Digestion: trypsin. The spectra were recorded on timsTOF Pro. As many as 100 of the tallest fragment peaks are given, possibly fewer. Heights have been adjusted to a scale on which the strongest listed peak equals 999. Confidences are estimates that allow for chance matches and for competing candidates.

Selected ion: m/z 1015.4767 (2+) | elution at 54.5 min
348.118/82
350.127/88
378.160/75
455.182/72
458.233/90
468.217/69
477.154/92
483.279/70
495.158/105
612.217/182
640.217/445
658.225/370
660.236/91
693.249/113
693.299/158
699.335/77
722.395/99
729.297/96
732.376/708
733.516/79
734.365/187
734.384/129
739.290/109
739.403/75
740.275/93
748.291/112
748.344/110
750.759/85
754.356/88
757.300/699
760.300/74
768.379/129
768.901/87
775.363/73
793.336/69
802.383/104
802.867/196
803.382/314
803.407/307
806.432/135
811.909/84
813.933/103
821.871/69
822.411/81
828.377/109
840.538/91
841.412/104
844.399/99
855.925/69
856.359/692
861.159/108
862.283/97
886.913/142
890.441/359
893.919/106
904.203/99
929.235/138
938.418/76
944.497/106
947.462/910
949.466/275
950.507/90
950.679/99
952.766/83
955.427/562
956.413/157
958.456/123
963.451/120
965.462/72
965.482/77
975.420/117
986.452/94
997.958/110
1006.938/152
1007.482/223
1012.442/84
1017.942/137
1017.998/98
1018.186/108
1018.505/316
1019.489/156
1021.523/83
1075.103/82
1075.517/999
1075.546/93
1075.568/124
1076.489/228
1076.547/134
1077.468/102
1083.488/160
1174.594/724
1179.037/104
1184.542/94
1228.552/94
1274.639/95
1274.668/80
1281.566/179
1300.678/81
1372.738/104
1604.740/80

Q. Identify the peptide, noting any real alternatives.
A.
#1 DEYSYVVVGAGSAGC[Carbamidomethyl]VLAGR	0.99

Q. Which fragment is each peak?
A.
y12	1075.517
y10	947.462
y13	1174.594
y7	732.376
b6	757.300
b7	856.359
b8	955.427
b5-H2O	640.217
b5	658.225
y9	890.441
y11	1018.505
y8	803.407
y19-NH3 2+	949.466
b10	1083.488
b6-H2O	739.290
b4	495.158
y15	1372.738
a6	729.297
b4-H2O	477.154
y17 2+	811.909
b9	1012.442